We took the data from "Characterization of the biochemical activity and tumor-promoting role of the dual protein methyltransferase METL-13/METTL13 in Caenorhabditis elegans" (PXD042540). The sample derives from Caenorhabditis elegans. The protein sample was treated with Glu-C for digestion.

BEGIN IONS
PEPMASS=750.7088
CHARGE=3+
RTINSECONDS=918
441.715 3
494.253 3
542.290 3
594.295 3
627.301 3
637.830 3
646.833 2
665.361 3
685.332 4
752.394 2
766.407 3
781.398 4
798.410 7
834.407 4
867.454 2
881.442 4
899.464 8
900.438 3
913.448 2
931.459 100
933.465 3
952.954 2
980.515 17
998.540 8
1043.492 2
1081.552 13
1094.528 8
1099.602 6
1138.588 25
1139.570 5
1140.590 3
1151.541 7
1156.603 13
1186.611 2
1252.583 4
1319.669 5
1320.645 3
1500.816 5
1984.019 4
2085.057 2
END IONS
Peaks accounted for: b6 at 685.332, b7-NH3 at 781.398, b7 at 798.410, y8 at 834.407, b8-H2O at 881.442, b8 at 899.464, y9-H2O at 913.448, y9 at 931.459, y18-NH3 2+ at 952.954, b9-H2O at 980.515, b9 at 998.540, b10-H2O at 1081.552, y10 at 1094.528, b11-H2O at 1138.588, b11-NH3 at 1139.570, y11 at 1151.541, b11 at 1156.603, y12 at 1252.583, b12 at 1319.669, b19 at 1984.019, b20 at 2085.057
Suggested sequence: TQVNQNITVTGYPGDKPVATM(ox)
Estimated confidence: 98%
Modified residues: oxidation on M21 | Molecular formula: C96H156N26O34S | Backbone bonds with an ion: 10 of 20 | Protein match: Glutamyl endopeptidase (sspA, P0C1U8) | Residues: 191-211 | Organism: Staphylococcus aureus